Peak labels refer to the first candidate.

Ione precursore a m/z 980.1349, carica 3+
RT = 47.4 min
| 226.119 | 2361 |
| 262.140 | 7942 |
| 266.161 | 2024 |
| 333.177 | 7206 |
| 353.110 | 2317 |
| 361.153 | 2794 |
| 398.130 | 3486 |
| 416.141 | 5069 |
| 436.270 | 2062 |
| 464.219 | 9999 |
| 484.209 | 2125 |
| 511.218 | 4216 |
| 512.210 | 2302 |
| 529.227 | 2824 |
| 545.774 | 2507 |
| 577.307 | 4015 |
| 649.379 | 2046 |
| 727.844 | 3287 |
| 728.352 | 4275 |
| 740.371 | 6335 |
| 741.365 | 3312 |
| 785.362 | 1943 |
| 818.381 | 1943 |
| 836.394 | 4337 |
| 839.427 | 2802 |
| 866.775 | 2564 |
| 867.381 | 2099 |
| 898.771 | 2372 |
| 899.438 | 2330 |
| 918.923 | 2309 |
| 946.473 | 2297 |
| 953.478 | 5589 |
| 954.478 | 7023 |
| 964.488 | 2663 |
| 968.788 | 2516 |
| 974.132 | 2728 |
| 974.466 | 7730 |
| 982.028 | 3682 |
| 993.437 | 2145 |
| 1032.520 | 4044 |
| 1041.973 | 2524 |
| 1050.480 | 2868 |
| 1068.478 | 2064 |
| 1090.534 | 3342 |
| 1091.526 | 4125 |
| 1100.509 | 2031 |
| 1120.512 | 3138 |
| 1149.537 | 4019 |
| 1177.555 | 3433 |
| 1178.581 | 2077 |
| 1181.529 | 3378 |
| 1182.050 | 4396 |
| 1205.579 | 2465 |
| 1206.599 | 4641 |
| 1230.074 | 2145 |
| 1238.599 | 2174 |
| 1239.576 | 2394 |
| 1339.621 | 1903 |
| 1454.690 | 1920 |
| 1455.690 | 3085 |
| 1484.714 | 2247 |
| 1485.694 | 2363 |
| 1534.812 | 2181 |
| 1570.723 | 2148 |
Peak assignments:
262.140	y2 +DK
333.177	y3 +A
464.219	y4 +M
577.307	y5 +I
740.371	y6 +Y
839.427	y7 +V
953.478	y8 +N
1090.534	y9 +H
545.774	y9²⁺
1177.555	y10 +S
1454.690	y12 +YN
727.844	y12²⁺
785.362	y13²⁺ +N[Deamidated]
1120.512	y18²⁺
1205.579	y20²⁺ +LG
898.771	y23³⁺ +GNI
416.141	b4
529.227	b5 +I
836.394	b8 +LGH
964.488	b9 +K
1206.599	b11 +LE
1484.714	b13 +YN[Deamidated]
993.437	b17²⁺
1050.480	b18²⁺ +N
1181.529	b20²⁺ +VY
398.130	b4-H2O
511.218	b5-H2O
818.381	b8-H2O
946.473	b9-H2O
1041.973	b18-NH3²⁺
974.132	precursor-H2O³⁺
974.466	precursor-NH3³⁺
266.161	internal HK
436.270	internal LGHK
1455.690	y12 isotope
Interpretation: EDGNILGHKLEYN[Deamidated]YNSHNVYIMADK
Match confidence: confident
Mods: deamidation on N13
Molecular formula: C129H192N34O43S
Theoretical neutral mass: 2937.3603 Da
Backbone bonds with an ion: 18 of 24
Measured neutral mass: 2937.383 Da

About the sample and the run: Sample: Dictyostelium discoideum. Digested with trypsin. Data were collected with HCD fragmentation on Q Exactive.